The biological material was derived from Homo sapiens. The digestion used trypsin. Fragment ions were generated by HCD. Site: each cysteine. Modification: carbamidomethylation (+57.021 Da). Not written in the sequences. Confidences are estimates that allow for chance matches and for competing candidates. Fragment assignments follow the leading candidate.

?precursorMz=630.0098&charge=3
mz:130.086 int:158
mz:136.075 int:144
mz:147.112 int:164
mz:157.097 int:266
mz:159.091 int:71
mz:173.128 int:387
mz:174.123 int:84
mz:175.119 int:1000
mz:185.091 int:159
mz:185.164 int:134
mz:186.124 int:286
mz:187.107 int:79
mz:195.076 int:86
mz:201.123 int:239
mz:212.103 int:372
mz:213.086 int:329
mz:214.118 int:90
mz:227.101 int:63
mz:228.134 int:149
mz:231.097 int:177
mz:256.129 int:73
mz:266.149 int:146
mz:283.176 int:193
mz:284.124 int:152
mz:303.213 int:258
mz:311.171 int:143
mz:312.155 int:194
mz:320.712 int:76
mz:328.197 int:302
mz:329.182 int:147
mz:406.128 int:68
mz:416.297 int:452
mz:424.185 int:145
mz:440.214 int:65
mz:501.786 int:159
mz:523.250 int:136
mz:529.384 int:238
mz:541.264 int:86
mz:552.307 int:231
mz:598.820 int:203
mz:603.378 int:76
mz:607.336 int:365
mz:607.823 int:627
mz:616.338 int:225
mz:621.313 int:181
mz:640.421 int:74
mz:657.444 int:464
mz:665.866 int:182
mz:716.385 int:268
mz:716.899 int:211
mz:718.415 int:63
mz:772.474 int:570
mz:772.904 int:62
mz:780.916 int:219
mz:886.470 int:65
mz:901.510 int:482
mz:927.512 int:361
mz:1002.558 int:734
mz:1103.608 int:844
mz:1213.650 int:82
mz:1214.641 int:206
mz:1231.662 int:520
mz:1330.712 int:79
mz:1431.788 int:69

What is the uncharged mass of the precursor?
It comes to 1887.008 Da, via (m/z − 1.00728) × 3.

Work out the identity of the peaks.
internal TV-CO	173.128
y1	175.119
internal GK	186.124
internal TV	201.123
internal ET-H2O	213.086
internal VQ	228.134
internal ET	231.097
y2	303.213
b3-NH3	311.171
y5-NH3++	320.712
b3	328.197
b6++	329.182
y3	416.297
b4-NH3	440.214
y8++	501.786
y4	529.384
b5-NH3	541.264
y9++	552.307
y10-H2O++	607.336
y10-NH3++	607.823
y10++	616.338
y5-NH3	640.421
y5	657.444
y11++	665.866
y12++	716.385
y6	772.474
y13++	780.916
b8	886.470
y7	901.510
y8	1002.558
y9	1103.608
y10-H2O	1213.650
y10-NH3	1214.641
y10	1231.662
y11	1330.712
y12	1431.788

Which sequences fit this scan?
{"[Carbamyl]-VGKETVQTTEDQILKR": 0.99}

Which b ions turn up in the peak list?
b3, b6 and b8.

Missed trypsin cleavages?
2, on the C-terminal side of K3 and K15.

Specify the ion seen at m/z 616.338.
The m/z 616.338 peak is y10++, meaning the last 10 residues (QTTEDQILKR), charge 2+.

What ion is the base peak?
m/z 175.119 is assigned as y1, that is, the last residue (R), charge 1+.